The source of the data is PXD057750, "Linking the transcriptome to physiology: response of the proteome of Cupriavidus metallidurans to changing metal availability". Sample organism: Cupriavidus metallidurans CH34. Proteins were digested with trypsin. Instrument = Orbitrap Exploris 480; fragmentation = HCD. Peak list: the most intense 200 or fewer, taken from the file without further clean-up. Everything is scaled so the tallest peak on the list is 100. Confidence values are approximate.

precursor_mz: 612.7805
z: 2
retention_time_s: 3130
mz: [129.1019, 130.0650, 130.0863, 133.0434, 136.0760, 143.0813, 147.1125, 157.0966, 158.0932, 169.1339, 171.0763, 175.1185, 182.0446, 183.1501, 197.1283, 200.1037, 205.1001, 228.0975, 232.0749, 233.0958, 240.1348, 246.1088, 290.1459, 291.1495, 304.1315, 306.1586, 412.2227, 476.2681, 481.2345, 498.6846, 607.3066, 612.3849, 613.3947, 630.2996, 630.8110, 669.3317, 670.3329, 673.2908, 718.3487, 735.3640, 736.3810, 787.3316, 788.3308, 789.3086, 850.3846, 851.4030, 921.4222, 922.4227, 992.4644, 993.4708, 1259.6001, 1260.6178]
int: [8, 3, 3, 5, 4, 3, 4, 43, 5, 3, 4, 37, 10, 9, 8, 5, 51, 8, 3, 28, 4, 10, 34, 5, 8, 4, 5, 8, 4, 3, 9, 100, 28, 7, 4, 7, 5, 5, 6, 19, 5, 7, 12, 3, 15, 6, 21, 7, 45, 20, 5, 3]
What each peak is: 205.1001 = a2+, 992.4644 = y9+, 175.1185 = y1+, 233.0958 = b2+, 921.4222 = y8+, 993.4708 = y9+ iso1, 735.3640 = y6+, 850.3846 = y7+, 607.3066 = y5+, 476.2681 = y4+, 304.1315 = b3+, 922.4227 = y8+ iso1, 718.3487 = y6-NH3+, 158.0932 = y1-NH3+, 306.1586 = y2+, 143.0813 = int. AA
ID: TMAADQMAVMR - 99%
Modified residues: none | Chemical formula: C48H85N15O16S3 | Precursor mass error: +0.3 ppm | Matched intensity: 43% | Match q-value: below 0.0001 | Neutral mass: 1223.546 Da